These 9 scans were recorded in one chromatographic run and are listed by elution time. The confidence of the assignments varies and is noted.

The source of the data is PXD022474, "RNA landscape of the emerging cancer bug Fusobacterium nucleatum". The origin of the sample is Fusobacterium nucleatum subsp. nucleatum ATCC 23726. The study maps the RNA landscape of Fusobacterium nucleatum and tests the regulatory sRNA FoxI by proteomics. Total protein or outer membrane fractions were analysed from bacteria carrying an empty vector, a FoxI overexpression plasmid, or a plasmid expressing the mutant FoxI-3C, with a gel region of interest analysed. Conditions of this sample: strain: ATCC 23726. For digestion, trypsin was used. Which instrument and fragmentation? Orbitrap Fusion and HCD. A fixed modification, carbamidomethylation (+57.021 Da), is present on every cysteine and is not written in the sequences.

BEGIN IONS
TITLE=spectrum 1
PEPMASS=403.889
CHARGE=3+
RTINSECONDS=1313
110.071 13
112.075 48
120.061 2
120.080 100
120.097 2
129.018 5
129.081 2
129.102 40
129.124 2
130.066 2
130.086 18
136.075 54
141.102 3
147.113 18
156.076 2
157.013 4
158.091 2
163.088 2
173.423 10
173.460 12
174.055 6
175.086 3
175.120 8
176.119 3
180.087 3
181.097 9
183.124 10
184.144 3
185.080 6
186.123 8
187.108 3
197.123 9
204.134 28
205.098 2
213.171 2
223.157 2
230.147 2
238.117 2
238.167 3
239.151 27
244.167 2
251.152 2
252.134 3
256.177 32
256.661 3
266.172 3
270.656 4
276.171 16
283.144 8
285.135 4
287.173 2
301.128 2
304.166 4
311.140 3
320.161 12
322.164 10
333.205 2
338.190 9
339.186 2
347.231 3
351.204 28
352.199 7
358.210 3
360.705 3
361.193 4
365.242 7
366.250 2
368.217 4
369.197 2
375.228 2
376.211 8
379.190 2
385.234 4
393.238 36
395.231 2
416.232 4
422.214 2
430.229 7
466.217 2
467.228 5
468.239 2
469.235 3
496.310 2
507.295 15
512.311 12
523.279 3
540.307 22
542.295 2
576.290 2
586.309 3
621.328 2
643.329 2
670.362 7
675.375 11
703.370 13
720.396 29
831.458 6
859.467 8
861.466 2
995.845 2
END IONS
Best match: VRHFYK(fo)FGK (0.90)
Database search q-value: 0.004
Protein match: Major outer membrane protein (HMPREF0397_1003, D5RCR8)
Residues the ladder does not order: V1-R2
Assignments: 110.071: Imm-H, 120.080: b2-NH3 2+, 129.102: y1-H2O, 130.086: y1-NH3, 136.075: Imm-Y, 147.113: y1, 186.123: y2-H2O, 187.108: y2-NH3, 197.123: b3 2+, 204.134: y2, 205.098: int. FG, 238.167: b2-H2O, 239.151: b2-NH3, 256.177: b2, 270.656: b4 2+, 276.171: int. K(fo)F-CO, 283.144: int. FY-CO, 285.135: int. HF, 304.166: int. K(fo)F, 311.140: int. FY, 320.161: int. YK(fo), 351.204: y3, 365.242: a3, 375.228: b3-H2O, 376.211: b3-NH3, 393.238: b3, 430.229: b6 2+, 467.228: int. FYK(fo), 469.235: y7-NH3 2+, 507.295: y4, 512.311: a4, 523.279: b4-NH3, 540.307: b4, 670.362: y5, 675.375: a5, 703.370: b5, 859.467: b6

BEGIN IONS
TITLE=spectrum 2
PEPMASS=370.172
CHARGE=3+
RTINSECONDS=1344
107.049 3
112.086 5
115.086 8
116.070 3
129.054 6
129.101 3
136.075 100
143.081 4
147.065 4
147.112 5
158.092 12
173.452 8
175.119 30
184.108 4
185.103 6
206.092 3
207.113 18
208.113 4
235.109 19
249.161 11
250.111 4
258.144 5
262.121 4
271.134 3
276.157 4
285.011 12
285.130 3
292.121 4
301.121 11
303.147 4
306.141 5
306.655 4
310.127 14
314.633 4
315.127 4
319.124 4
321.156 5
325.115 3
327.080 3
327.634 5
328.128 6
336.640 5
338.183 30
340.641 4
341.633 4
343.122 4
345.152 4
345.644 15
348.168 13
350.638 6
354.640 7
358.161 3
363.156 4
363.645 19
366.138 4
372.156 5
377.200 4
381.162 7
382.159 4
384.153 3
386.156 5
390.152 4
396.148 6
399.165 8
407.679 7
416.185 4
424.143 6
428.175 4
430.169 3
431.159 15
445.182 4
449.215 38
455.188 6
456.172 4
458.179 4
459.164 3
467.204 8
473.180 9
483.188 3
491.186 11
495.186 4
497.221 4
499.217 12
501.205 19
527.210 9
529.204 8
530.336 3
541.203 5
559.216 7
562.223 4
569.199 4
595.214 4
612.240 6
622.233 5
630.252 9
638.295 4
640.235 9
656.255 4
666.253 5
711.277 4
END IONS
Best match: LYAAAGAEYR and an aluminium ion in place of three protons (+23.958 Da), position not fixed by the fragments (0.90)
Protein match: Major outer membrane protein (HMPREF0397_1003, D5RCR8)
Assignments: 112.086: Imm-R-NH3, 136.075: Imm-Y, 158.092: y1-NH3, 175.119: y1, 249.161: a2, 301.121: y5-H2O 2+, 310.127: y5 2+, 321.156: y2-NH3, 336.640: y6-H2O 2+, 338.183: y2, 345.644: y6 2+, 372.156: y7-H2O 2+, 381.162: y7 2+, 407.679: y8-H2O 2+, 473.180: y3-H2O, 491.186: y3, 562.223: y4

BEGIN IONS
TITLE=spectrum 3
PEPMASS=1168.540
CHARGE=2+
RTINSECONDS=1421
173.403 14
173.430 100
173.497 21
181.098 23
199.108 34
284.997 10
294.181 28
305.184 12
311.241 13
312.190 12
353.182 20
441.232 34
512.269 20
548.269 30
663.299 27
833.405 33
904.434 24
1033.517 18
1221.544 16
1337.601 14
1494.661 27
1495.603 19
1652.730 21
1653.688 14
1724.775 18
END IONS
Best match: ATPTIEAGTGTDSTEAGIDNEASK (0.90)
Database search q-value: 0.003
Protein match: Hep/Hag repeat protein (HMPREF0397_0591, D5RBK6)
Cleavage: one end was not made by the enzyme
Residues the ladder does not order: A1-A7, G8-T9, G10-D12, S13-E15, G17-I18, N20-E21, A22-K24
Assignments: 294.181: int. PTI-H2O, 305.184: y3, 312.190: int. PTI, 353.182: b4-H2O, 548.269: y5, 663.299: y6, 833.405: y8, 904.434: y9, 1221.544: y12, 1494.661: y15, 1652.730: y17

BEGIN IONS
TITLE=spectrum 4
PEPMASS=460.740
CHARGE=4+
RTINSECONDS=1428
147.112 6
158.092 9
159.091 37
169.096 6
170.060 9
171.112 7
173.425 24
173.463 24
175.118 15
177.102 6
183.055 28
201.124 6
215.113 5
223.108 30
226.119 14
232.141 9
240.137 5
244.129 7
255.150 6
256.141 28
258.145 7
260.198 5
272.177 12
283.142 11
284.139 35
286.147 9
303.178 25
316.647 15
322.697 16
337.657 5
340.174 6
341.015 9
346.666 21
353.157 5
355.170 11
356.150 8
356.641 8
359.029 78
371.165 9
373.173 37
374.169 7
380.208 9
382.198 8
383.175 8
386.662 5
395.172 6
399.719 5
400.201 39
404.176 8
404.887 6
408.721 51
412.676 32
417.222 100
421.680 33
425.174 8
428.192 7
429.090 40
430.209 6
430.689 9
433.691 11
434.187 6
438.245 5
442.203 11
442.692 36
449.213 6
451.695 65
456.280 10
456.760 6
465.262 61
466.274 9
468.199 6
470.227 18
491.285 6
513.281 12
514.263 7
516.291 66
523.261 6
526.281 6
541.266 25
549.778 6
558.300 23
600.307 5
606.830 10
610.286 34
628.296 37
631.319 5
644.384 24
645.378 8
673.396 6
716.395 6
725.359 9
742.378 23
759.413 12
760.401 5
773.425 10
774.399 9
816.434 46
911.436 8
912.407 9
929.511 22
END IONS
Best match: KEDPASPWLGDKVNAGR (0.75)
Assignments: 158.092: y1-NH3, 159.091: Imm-W, 169.096: int. PA, 171.112: int. LG, 175.118: y1, 215.113: y2-NH3, 232.141: y2, 240.137: b2-H2O, 244.129: int. DK, 258.145: b2, 284.139: int. PW, 286.147: y3-NH3, 303.178: y3, 322.697: y6 2+, 356.150: b3-NH3, 373.173: b3, 380.208: y7 2+, 399.719: y8-H2O 2+, 404.887: y11 3+, 408.721: y8 2+, 417.222: y4, 465.262: y9 2+, 470.227: b4, 516.291: y5, 541.266: b5, 558.300: y10 2+, 606.830: y11 2+, 610.286: b6-H2O, 628.296: b6, 644.384: y6, 742.378: y7-NH3, 759.413: y7, 816.434: y8, 911.436: b8, 929.511: y9

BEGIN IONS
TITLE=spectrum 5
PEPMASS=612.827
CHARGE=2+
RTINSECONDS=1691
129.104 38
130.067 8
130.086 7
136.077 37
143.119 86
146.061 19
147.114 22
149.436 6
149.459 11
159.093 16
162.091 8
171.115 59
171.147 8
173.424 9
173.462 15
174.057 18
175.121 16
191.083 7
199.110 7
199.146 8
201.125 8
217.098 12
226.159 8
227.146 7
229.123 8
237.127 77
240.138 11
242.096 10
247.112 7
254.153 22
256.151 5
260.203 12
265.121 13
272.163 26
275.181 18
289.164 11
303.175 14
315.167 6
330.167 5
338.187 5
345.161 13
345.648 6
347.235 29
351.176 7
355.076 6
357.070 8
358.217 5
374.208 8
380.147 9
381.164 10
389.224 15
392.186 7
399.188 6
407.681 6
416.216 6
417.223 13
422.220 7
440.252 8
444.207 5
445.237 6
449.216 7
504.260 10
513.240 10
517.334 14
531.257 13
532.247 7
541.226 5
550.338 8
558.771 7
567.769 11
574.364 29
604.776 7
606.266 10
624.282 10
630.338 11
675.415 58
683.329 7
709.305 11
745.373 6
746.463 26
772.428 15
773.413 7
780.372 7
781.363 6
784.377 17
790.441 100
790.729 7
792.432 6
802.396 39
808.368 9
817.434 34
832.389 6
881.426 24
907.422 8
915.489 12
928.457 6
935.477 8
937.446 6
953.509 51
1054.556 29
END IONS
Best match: GLTYDTGGLSLK (0.99)
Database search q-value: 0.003
Protein match: Probable cytosol aminopeptidase (pepA, Q8RHT8)
Residues the ladder does not order: G1-L2, G8-L9
Assignments: 129.104: y1-H2O, 130.086: y1-NH3, 136.077: Imm-Y, 143.119: a2, 147.114: y1, 171.115: b2, 254.153: b3-H2O, 260.203: y2, 272.163: b3, 347.235: y3, 417.223: b4-H2O, 517.334: y5, 532.247: b5-H2O, 574.364: y6, 675.415: y7, 772.428: y8-H2O, 773.413: y8-NH3, 790.441: y8, 953.509: y9, 1054.556: y10

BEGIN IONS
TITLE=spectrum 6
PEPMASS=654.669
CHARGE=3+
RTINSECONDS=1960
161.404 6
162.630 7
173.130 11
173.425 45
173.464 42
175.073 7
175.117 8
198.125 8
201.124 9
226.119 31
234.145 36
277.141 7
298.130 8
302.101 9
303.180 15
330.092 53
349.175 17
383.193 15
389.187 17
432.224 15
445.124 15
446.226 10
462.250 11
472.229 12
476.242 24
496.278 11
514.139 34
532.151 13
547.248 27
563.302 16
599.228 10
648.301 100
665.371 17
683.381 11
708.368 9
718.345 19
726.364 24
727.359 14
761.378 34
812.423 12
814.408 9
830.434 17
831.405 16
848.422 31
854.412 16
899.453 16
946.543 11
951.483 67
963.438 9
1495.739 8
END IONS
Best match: QTIGLSTFYPQYTIN(deam)SK (0.90)
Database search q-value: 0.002
Protein match: Outer membrane protein transport protein, Ompp1/FadL/TodX family (HMPREF0397_0080, D5RA45)
Residues the ladder does not order: Q1-Y9, S16-K17
Assignments: 234.145: y2, 349.175: y3, 383.193: b4-NH3, 462.250: y4, 476.242: y8 2+, 496.278: b5-NH3, 563.302: y5, 683.381: b7-H2O, 708.368: y6-H2O, 726.364: y6, 830.434: b8-H2O, 854.412: y7, 951.483: y8

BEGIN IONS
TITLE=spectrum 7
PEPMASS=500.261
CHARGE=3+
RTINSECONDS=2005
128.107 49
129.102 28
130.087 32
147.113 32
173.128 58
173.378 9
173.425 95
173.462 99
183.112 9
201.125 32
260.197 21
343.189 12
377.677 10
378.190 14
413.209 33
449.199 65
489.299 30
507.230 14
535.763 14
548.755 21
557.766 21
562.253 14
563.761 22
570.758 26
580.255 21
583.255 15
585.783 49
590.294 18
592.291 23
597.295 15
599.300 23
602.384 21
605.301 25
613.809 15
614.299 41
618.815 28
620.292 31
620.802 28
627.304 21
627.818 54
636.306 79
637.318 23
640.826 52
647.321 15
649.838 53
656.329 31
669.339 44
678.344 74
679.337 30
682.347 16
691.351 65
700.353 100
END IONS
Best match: VTTSELLDITQLK, carrying a calcium ion in place of two protons (+37.947 Da) at an undetermined site (0.90)
Protein match: Outer membrane protein, OMP85 family (HMPREF0397_1768, D5REY3)
Assignments: 129.102: y1-H2O, 130.087: y1-NH3, 147.113: y1, 173.128: a2, 183.112: b2-H2O, 201.125: b2, 260.197: y2, 378.190: y6 2+, 489.299: y4, 590.294: y10-H2O 2+, 599.300: y10 2+, 602.384: y5, 640.826: y11-H2O 2+, 649.838: y11 2+, 691.351: y12-H2O 2+, 700.353: y12 2+

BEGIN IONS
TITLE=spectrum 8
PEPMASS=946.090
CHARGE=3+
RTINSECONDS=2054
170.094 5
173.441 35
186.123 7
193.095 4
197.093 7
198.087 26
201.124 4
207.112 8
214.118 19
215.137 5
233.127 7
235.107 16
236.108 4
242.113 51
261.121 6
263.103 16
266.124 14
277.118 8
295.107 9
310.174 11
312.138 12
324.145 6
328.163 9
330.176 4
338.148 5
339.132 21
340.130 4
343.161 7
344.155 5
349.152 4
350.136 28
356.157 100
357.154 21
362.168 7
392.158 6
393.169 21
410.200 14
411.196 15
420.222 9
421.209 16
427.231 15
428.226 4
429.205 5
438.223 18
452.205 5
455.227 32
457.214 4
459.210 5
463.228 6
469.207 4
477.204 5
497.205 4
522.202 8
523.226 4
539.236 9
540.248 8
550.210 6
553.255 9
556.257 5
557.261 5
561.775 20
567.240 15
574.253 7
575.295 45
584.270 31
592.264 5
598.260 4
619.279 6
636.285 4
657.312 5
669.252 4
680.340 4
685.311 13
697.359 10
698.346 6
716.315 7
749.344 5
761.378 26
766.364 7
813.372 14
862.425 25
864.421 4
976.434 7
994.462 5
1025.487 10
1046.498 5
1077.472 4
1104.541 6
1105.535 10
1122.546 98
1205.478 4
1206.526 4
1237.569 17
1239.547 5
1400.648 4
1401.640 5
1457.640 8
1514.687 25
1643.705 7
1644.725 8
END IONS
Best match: (+26)-TNNVELSFDFEGGYDPYTWHQYK (0.85)
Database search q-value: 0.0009
Protein match: Major outer membrane protein (HMPREF0397_1003, D5RCR8)
Residues the ladder does not order: T1-N2, S7-D9, H20-Q21, Y22-K23
Assignments: 201.124: int. LS, 207.112: int. SF-CO, 214.118: a2, 235.107: int. SF, 242.113: b2, 263.103: int. FD, 266.124: int. HQ, 277.118: int. FE, 310.174: y2, 324.145: int. WH, 328.163: a3, 338.148: b3-H2O, 339.132: b3-NH3, 343.161: int. NVE, 350.136: int. SFD, 356.157: b3, 421.209: y3-NH3, 427.231: a4, 452.205: int. WHQ, 455.227: b4, 477.204: int. DPYT, 497.205: int. SFDF, 553.255: y8-NH3 2+, 561.775: y8 2+, 567.240: b5-NH3, 575.295: y4, 584.270: b5, 619.279: y9 2+, 685.311: int. PYTWH, 697.359: b6, 761.378: y5, 766.364: b7-H2O, 813.372: int. PYTWHQ, 862.425: y6, 1025.487: y7, 1046.498: b9, 1104.541: y8-H2O, 1122.546: y8, 1237.569: y9, 1400.648: y10, 1401.640: y10 isotope, 1457.640: y11, 1514.687: y12, 1643.705: y13

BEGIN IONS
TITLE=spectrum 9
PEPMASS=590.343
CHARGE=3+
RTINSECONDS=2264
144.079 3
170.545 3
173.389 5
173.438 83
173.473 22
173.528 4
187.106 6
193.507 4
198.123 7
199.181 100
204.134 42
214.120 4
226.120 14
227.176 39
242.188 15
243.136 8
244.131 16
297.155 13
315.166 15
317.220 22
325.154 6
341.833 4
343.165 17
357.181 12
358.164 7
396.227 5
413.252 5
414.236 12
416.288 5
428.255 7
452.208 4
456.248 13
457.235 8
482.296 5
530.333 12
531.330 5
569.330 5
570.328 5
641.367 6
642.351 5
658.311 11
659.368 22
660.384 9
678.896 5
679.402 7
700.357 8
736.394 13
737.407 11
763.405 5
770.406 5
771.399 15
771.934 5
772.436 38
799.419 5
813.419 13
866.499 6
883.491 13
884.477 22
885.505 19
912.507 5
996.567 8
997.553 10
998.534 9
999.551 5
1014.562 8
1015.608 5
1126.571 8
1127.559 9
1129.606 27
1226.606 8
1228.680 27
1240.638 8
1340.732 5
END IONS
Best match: ILAN(deam)KVDEIIENVLKG (0.90); ILANKVDEIIENVLKG via the M+1 peak (0.05)
The extra dalton could be deamidation or an isotope peak.
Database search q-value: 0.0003
Protein match: Glycosyltransferase, group 1 family protein (HMPREF0397_1952, D5RFG7)
Residues the ladder does not order: D7-E8, K15-G16
Assignments, assuming the first: 187.106: y2-NH3, 199.181: a2, 204.134: y2, 214.120: int. NV, 227.176: b2, 242.188: int. LK, 243.136: int. EI, 244.131: int. N(deam)K, 315.166: int. AN(deam)K, 317.220: y3, 358.164: int. DEI, 414.236: int. AN(deam)KV, 416.288: y4, 456.248: int. IENV, 530.333: y5, 641.367: y6-H2O, 642.351: y6-NH3, 659.368: y6, 678.896: y12 2+, 679.402: y12 2+ isotope, 736.394: y13 2+, 737.407: b7-H2O, 763.405: y14-NH3 2+, 771.934: y14 2+, 884.477: b8, 996.567: y9-H2O, 997.553: b9, 1129.606: y10, 1228.680: y11